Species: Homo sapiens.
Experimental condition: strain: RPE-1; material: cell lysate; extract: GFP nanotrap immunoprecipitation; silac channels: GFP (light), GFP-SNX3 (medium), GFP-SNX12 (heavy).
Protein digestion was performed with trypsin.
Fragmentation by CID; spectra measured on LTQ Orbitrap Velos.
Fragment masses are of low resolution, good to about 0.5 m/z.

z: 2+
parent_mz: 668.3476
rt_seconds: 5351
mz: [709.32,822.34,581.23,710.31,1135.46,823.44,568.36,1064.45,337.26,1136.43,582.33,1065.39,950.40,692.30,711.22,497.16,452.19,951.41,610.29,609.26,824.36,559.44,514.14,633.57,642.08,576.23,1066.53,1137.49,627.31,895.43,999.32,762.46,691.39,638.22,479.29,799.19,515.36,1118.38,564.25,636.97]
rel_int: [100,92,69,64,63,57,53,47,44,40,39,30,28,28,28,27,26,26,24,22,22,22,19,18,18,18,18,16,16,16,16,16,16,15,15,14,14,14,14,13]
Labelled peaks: 337.26 is y2; 452.19 is y3; 497.16 is b5-NH3; 514.14 is b5; 564.25 is y4-NH3; 568.36 is y9++; 581.23 is y4; 609.26 is b6-H2O; 610.29 is b6-NH3; 627.31 is b6; 709.32 is y5; 822.34 is y6; 823.44 is y6 M+1; 950.40 is y7; 999.32 is b9; 1064.45 is y8; 1065.39 is y8 M+1; 1135.46 is y9; 1136.43 is y9 M+1
Assignment: SIANQIQEDWK(+4.03)
How sure: almost certain, 99%
Mods: a SILAC label on K11
Chemical formula: C58H86[2H]4N16O20
Theoretical neutral mass: 1334.6768 Da
Error: +2.9 ppm
Share of listed intensity explained: 64%
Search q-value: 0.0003
Organism: Homo sapiens
Neutral mass: 1334.681 Da
Stretches of unproven order: S1-I2, W10-K11